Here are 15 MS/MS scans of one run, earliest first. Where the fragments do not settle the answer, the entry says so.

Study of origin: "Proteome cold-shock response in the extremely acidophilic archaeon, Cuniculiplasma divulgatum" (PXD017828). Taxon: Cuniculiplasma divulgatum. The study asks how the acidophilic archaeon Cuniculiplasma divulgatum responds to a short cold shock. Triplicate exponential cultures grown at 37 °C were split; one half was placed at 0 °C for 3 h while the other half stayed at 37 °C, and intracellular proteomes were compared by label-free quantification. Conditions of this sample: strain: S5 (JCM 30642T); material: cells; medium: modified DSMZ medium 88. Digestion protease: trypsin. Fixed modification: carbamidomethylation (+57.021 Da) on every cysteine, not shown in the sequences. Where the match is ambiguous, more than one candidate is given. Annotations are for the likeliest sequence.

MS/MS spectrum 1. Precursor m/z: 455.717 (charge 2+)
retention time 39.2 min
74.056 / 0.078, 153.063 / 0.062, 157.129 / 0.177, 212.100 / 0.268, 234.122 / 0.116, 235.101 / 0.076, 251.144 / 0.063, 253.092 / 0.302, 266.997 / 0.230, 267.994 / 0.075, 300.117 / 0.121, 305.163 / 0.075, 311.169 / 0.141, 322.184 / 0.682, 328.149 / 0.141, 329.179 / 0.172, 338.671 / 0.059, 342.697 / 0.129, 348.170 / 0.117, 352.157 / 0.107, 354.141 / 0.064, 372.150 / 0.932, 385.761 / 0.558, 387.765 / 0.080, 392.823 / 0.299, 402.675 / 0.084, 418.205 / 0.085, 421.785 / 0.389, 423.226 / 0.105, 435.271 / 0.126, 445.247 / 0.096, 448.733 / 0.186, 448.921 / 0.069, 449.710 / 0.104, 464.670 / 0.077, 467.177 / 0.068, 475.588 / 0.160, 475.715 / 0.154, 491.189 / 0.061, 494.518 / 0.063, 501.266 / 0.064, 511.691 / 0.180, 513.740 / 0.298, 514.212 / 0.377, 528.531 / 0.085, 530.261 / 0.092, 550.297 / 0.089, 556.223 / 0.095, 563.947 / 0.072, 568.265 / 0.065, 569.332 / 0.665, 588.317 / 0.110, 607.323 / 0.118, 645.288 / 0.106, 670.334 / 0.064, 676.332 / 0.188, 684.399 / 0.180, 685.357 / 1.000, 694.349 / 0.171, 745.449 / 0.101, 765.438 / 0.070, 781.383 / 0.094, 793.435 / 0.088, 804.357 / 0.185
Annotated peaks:
338.671,y6-H2O²⁺
435.271,y3
550.297,y4
607.323,y5
694.349,y6
781.383,y7
Likeliest peptide: ESSGDFIR
Est. probability: 90%
Could also be: none close
Modified residues: none
Elemental formula: C38H59N11O15
Calculated mass: 909.4192 Da
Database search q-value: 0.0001
Protein match: A-type ATP synthase subunit A (atpA, A0A1N5S1F9)

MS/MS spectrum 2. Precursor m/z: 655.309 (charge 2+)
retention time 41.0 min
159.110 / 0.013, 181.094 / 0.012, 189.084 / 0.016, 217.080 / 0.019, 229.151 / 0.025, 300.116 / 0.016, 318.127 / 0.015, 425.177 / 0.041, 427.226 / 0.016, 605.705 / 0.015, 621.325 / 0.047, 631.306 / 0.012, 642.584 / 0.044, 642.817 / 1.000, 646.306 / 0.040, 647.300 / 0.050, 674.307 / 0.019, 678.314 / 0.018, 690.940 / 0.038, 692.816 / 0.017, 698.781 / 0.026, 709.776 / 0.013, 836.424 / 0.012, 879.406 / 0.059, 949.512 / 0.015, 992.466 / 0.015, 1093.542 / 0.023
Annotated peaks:
189.084,a2
217.080,b2
300.116,b3-H2O
318.127,b3
646.306,prec-H2O²⁺
879.406,y8
1093.542,y10
Likeliest peptide: SETLSDSIENSK
Est. probability: 90%
Could also be: none close
Modified residues: none
Elemental formula: C52H88N14O25
Calculated mass: 1308.6045 Da
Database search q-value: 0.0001
Protein match: Isoleucine--tRNA ligase (ileS, A0A1N5V1Q6)

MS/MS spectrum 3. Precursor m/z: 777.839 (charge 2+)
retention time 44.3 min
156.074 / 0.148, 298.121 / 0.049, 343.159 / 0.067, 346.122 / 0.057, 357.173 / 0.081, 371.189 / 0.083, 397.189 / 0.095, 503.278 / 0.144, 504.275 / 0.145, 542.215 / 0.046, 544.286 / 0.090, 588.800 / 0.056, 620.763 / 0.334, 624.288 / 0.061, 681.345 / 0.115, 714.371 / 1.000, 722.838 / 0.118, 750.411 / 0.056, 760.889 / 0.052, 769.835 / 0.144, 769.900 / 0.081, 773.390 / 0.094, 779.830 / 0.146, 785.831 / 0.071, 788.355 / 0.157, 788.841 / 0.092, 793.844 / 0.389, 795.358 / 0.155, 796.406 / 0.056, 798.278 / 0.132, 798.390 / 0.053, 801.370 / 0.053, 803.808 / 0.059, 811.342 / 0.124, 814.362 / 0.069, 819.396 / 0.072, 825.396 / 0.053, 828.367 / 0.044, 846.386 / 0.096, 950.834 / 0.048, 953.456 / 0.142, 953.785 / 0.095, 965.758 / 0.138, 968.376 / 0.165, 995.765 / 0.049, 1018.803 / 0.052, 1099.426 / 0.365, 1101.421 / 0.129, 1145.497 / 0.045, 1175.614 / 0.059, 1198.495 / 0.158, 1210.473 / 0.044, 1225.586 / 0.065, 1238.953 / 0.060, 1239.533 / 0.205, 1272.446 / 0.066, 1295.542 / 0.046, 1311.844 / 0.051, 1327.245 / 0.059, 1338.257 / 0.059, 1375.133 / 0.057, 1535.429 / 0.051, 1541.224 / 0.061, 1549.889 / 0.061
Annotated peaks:
357.173,b4
798.278,y6
968.376,y8
1099.426,y9
1198.495,y10
Likeliest peptide: IDGAVMAVCSDCEK
Est. probability: 90%
Could also be: none close
Modified residues: only the fixed ones
Elemental formula: C61H103N17O24S3
Calculated mass: 1553.6524 Da
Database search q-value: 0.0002

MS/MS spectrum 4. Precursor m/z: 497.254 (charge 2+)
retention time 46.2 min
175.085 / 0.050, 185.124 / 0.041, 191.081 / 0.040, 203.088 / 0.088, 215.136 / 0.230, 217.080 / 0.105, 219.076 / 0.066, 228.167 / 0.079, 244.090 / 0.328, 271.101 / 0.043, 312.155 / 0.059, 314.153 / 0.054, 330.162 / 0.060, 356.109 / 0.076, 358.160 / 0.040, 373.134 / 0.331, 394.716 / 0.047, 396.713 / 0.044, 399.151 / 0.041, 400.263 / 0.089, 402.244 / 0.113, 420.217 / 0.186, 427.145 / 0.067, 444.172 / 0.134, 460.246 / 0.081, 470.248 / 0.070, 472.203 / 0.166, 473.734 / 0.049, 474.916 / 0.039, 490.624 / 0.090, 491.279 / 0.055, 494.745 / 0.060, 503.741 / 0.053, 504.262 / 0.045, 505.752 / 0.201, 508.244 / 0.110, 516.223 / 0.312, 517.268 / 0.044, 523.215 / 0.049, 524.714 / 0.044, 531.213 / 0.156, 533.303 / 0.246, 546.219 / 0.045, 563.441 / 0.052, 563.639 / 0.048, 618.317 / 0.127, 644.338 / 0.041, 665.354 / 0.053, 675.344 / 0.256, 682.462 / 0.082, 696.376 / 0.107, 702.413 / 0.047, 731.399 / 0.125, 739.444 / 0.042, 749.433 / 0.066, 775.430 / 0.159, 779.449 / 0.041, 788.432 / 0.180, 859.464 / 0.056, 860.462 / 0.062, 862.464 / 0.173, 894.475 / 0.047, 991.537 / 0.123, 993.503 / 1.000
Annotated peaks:
191.081,a2
219.076,b2
314.153,b3-H2O
420.217,y4
533.303,y5
644.338,y6-H2O
775.430,y7
862.464,y8
993.503,prec
Likeliest peptide: MSIEISASR
Est. probability: 90%
Could also be: none close
Modified residues: none
Elemental formula: C40H72N12O15S
Calculated mass: 992.4961 Da
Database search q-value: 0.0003
Protein match: Chaperonin Hsp20 (CPM_0924, A0A1N5UG09)
Likely also present: MALGTDLGGR, 2+, precursor 495.76. Ions: y4 402.244, y6 618.317, y7 675.344, y9 859.464

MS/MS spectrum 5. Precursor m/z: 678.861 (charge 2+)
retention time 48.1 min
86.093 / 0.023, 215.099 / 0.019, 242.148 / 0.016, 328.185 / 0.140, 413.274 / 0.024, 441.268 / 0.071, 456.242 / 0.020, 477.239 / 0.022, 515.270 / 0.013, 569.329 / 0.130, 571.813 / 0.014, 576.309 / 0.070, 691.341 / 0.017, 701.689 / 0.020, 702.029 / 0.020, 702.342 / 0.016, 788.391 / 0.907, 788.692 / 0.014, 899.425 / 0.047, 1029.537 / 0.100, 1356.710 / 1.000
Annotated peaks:
215.099,b2
242.148,internal-IQ
328.185,b3
413.274,a4
441.268,b4
477.239,y4
515.270,y9²⁺
569.329,b5
571.813,y10²⁺
576.309,y5
691.341,y6
788.391,y7
899.425,y8-NH3
1029.537,y9
1356.710,prec
Likeliest peptide: VDIIQPDVTNSR
Est. probability: 99%
Could also be: none close
Modified residues: none
Elemental formula: C57H97N17O21
Calculated mass: 1355.7045 Da
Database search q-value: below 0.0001
Protein match: Mandelate racemase subfamily of enolase superfamily enzyme (CPM_1948, A0A1N5WW01)

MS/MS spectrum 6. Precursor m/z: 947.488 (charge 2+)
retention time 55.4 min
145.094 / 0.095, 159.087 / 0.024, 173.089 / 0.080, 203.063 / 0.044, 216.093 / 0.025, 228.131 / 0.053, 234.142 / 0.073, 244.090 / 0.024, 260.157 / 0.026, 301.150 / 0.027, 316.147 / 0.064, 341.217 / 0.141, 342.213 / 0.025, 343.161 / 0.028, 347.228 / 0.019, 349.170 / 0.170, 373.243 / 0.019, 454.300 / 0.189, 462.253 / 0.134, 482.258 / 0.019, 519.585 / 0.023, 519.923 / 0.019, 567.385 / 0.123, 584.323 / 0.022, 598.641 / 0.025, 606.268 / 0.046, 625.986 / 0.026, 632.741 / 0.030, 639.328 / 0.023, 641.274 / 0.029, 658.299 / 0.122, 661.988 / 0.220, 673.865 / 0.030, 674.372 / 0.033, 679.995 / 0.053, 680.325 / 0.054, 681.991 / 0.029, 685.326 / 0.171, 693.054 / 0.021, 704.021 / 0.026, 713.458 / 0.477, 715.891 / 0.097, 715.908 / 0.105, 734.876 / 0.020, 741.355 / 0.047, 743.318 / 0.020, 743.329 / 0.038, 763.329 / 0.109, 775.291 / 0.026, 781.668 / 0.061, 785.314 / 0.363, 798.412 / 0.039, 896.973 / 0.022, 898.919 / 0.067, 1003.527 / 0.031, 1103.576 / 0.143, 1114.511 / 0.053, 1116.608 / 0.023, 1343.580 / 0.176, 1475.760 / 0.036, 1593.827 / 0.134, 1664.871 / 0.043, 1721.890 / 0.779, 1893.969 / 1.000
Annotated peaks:
173.089,b2
301.150,b4
347.228,y3
715.891,y13²⁺
896.973,y17²⁺
1003.527,y9
1116.608,y10
1593.827,y14
1664.871,y15
1721.890,y16
1893.969,prec
Likeliest peptide: TAGAYSQVISHGEFVSIK
Est. probability: 90%
Could also be: none close
Modified residues: none
Elemental formula: C85H132N22O27
Calculated mass: 1892.9632 Da
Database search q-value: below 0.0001
Protein match: 50S ribosomal protein L2 (CPM_1567, A0A1N5W034)

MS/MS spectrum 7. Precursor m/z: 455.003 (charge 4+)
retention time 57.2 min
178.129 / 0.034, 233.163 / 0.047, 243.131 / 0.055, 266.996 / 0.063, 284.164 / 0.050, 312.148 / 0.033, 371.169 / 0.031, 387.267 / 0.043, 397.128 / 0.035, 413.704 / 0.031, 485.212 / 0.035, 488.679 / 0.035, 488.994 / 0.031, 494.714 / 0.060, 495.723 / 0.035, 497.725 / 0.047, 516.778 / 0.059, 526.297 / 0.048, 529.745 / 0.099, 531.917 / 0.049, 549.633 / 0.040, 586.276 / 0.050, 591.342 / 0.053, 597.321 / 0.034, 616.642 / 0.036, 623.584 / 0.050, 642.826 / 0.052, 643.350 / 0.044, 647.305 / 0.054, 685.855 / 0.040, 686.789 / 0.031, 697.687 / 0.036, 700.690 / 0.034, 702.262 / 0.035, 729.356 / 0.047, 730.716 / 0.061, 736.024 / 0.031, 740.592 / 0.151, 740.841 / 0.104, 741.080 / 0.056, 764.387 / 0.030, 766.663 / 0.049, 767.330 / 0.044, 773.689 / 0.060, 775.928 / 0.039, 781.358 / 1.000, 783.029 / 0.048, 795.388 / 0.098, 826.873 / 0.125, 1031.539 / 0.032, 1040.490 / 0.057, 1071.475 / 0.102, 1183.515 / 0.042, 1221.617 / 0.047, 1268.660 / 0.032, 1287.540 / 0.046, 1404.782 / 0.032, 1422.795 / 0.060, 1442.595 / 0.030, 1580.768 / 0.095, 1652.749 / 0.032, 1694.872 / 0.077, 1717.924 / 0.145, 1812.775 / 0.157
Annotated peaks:
516.778,y8²⁺
549.633,y13³⁺
643.350,y5
1717.924,y14
Likeliest peptide: VAEKPLFEFINEKPR
Est. probability: 90%
Could also be: none close
Modified residues: none
Elemental formula: C85H133N21O23
Calculated mass: 1815.9883 Da
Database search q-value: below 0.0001
Protein match: o-succinylbenzoate synthase (CPM_1663, A0A1N5W6P8)

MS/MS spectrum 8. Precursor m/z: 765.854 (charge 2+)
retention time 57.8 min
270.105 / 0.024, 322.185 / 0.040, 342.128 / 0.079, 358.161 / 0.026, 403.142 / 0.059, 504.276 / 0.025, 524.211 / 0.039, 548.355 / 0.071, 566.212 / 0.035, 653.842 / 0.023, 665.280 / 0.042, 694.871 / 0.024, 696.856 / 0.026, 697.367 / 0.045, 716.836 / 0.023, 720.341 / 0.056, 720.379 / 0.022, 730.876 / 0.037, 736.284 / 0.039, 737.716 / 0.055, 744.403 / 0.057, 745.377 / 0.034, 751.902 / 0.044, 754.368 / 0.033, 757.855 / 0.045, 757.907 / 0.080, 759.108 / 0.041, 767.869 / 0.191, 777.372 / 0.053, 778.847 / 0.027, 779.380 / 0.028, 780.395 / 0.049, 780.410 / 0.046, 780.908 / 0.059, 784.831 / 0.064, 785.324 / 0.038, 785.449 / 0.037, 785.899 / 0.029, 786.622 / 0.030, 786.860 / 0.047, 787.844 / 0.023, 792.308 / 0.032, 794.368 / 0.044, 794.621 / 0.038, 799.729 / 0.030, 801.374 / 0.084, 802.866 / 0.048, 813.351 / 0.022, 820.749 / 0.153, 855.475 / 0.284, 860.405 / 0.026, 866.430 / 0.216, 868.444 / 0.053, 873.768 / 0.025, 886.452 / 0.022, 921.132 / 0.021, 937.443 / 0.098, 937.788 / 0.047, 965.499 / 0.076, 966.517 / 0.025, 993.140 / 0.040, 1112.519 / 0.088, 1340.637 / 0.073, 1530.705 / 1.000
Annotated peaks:
566.212,b5
665.280,b6
866.430,y8
965.499,y9
1530.705,prec
Likeliest peptide: DTADYVFGAEDLSK
Est. probability: 60%
Could also be: none close

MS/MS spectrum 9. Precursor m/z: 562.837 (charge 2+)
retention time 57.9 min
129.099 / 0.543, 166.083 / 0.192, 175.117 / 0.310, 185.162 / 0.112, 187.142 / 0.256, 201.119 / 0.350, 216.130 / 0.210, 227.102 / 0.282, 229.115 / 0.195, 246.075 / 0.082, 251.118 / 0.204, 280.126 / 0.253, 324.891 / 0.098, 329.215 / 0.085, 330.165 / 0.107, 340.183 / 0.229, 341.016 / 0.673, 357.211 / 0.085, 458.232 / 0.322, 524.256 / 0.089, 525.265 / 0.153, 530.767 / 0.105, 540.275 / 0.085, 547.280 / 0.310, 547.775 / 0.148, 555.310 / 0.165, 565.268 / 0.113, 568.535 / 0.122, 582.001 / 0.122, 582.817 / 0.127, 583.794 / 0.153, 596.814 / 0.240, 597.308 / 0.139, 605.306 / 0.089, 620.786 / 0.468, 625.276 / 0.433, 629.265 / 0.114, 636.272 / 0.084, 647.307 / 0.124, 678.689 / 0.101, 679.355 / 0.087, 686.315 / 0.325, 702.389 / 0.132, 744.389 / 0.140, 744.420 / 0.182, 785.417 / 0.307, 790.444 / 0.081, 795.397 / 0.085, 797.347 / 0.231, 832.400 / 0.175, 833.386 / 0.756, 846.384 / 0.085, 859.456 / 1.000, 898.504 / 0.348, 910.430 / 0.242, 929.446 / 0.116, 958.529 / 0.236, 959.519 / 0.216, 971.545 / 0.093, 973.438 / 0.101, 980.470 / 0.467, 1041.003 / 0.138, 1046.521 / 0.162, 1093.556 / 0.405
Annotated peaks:
175.117,y1
458.232,y4
785.417,y7
898.504,y8
Likeliest peptide: IIIVLDPADR
Est. probability: 90%
Could also be: none close
Modified residues: none
Elemental formula: C51H89N13O15
Calculated mass: 1123.6601 Da
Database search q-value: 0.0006
Protein match: UTP--glucose-1-phosphate uridylyltransferase (CPM_0424, A0A1N5T3T2)

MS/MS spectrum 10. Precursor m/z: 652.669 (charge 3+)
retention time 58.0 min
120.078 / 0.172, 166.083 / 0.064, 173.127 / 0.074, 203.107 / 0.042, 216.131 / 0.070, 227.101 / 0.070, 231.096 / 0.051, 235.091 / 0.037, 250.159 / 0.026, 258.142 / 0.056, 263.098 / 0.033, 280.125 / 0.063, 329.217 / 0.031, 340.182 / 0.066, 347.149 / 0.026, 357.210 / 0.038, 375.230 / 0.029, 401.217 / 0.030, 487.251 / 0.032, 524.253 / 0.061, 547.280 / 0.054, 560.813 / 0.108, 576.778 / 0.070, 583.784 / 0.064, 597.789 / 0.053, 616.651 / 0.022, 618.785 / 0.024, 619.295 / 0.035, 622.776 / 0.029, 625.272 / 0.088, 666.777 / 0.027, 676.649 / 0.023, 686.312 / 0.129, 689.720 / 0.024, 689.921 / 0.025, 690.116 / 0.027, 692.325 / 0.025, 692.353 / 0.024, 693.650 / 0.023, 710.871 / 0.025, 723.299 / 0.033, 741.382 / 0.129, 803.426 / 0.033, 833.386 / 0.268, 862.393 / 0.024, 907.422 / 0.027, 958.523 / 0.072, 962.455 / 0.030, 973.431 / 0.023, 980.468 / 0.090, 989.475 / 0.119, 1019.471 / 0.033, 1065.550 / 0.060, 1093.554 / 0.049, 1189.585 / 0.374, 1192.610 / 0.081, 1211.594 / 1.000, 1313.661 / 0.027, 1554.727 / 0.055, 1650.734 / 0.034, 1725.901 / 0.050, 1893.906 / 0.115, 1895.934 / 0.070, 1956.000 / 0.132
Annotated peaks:
216.131,y2-H2O
231.096,b2
329.217,y3-H2O
958.523,y8
980.468,b9-H2O
1313.661,y11
1725.901,y15
1956.000,prec
Likeliest peptide: TEIGEIPEEWEAKPLSK
Est. probability: 60%
Could also be: none close

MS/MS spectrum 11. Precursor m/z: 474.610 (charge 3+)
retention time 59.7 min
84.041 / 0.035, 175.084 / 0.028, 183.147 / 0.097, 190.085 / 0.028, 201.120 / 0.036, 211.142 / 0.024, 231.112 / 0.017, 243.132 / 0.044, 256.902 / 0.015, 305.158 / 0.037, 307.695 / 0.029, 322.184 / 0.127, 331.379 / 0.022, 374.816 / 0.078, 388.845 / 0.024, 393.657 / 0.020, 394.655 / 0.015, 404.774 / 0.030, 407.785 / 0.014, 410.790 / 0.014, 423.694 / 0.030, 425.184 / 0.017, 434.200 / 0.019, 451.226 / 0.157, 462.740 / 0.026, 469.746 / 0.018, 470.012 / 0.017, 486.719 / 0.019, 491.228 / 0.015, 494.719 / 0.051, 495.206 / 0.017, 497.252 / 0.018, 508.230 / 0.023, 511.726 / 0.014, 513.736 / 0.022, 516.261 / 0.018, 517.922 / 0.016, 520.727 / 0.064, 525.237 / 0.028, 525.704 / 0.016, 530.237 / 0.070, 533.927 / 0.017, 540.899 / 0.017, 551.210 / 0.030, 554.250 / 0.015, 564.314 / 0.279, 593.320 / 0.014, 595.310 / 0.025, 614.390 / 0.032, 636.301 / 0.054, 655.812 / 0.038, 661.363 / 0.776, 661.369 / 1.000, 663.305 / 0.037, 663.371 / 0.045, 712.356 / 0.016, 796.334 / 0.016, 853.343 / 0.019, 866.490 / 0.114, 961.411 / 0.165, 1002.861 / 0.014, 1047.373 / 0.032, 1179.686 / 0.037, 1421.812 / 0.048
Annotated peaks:
243.132,b2
866.490,y7
1179.686,y10
1421.812,prec
Likeliest peptide: LESLLPCHLIVK
Est. probability: 60%
Could also be: none close

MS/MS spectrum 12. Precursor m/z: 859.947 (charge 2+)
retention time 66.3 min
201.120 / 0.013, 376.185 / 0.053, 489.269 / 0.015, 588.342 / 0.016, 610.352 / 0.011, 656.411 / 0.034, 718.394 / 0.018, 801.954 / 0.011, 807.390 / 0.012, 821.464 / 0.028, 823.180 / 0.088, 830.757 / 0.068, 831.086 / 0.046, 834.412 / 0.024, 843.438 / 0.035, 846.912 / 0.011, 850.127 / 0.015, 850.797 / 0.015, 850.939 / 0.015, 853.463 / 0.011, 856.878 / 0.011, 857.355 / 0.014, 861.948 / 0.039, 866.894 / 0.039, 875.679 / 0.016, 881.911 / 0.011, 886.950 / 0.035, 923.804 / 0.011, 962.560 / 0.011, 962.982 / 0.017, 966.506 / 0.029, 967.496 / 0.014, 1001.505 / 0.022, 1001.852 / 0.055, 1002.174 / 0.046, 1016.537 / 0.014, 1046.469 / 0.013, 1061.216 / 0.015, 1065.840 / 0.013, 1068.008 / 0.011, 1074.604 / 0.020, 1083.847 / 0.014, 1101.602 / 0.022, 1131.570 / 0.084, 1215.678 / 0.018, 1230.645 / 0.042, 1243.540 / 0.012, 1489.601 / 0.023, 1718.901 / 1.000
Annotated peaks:
201.120,a2
376.185,b3
489.269,b4
588.342,b5
656.411,y6
850.939,prec-H2O²⁺
1016.537,y10
1131.570,y11
1230.645,y12
1718.901,prec
Likeliest peptide: LDFIVDTSGDPATVLR
Est. probability: 90%
Could also be: none close
Modified residues: none
Elemental formula: C76H123N19O26
Calculated mass: 1717.8887 Da
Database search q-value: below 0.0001
Protein match: Glucose 1-dehydrogenase (CSP5_0708, A0A1N5TVS6)

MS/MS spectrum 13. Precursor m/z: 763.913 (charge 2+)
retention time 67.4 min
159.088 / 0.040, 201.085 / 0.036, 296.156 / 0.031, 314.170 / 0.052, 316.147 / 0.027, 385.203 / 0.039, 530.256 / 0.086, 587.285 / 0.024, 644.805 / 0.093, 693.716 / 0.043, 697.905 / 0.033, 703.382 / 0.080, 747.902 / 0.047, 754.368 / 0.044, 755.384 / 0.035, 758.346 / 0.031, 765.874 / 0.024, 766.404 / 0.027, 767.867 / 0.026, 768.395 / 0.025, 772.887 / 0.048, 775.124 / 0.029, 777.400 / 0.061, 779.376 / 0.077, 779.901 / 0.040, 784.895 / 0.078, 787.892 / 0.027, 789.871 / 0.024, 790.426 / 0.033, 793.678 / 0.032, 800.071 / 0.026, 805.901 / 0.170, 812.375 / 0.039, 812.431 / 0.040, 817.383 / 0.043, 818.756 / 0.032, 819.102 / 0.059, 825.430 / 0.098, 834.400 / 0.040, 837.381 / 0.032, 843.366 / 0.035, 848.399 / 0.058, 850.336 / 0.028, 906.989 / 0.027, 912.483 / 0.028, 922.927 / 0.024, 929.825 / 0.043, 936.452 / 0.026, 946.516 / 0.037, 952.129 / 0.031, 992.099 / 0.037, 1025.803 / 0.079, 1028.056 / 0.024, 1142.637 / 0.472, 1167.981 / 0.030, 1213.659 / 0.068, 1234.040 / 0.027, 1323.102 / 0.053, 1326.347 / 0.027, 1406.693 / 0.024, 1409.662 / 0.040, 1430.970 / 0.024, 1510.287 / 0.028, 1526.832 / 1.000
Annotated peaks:
201.085,b2
296.156,b3-H2O
314.170,b3
385.203,b4
779.376,b8-H2O
946.516,y8
1142.637,y10
1213.659,y11
1526.832,prec
Likeliest peptide: EAIAPVSEIVEEIK
Est. probability: 90%
Could also be: none close
Modified residues: none
Elemental formula: C68H115N15O24
Calculated mass: 1525.8239 Da
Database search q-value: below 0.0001
Protein match: Type 2 DNA topoisomerase 6 subunit B (top6B, A0A1N5VY52)

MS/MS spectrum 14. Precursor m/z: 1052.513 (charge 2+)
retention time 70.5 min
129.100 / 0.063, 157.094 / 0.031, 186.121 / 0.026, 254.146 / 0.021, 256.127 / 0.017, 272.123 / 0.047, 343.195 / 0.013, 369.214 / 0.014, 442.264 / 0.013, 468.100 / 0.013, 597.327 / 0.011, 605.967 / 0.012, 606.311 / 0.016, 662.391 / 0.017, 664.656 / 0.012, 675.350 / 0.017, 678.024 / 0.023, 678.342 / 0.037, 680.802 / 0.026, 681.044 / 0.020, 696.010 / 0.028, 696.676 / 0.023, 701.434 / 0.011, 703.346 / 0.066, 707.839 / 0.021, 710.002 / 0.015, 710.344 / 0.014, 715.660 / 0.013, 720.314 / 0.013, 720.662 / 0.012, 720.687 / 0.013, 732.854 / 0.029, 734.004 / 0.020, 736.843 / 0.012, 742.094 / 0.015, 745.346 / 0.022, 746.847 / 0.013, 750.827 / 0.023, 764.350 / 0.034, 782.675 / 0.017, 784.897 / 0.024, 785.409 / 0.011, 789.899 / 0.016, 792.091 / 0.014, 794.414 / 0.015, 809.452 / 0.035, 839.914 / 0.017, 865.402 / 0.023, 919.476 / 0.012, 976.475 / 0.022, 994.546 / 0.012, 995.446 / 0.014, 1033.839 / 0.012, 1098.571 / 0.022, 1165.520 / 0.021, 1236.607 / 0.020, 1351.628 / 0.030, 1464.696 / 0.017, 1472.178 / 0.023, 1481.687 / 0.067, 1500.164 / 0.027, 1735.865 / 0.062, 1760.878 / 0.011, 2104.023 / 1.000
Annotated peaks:
129.100,a2
272.123,b3
606.311,y5
732.854,y13²⁺
839.914,y15²⁺
995.446,y9
1236.607,y11
1351.628,y12
1464.696,y13
1481.687,b15-NH3
1735.865,y16
2104.023,prec
Likeliest peptide: GVDPGTIIDQIMGNSSDKEK
Est. probability: 90%
Could also be: none close
Modified residues: none
Elemental formula: C87H146N24O34S
Calculated mass: 2103.0154 Da
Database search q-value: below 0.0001

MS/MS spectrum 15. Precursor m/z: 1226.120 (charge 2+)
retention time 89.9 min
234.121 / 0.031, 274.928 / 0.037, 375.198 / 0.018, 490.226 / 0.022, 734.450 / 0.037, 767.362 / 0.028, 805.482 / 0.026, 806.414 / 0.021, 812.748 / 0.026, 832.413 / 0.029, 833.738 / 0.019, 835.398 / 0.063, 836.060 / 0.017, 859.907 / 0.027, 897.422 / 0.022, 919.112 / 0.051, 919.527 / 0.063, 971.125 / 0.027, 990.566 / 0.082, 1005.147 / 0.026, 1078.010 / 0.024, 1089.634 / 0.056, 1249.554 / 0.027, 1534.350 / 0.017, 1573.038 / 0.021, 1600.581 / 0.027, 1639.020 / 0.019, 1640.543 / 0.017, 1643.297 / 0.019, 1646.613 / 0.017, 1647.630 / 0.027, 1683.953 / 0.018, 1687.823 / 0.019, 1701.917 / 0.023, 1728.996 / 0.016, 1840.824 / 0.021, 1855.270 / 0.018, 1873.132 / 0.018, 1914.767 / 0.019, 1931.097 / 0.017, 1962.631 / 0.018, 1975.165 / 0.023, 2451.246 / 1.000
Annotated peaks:
234.121,a2
375.198,b3
490.226,b4
734.450,y6
805.482,y7
919.527,y8
990.566,y9
1089.634,y10
1249.554,b12
2451.246,prec
Likeliest peptide: NFLDLGGTDNSDIVANAFDLVLK
Est. probability: 90%
Could also be: none close
Modified residues: none
Elemental formula: C109H171N27O37
Calculated mass: 2450.2329 Da
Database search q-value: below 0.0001
Protein match: Succinate--CoA ligase [ADP-forming] subunit beta (sucC, A0A1N5VES4)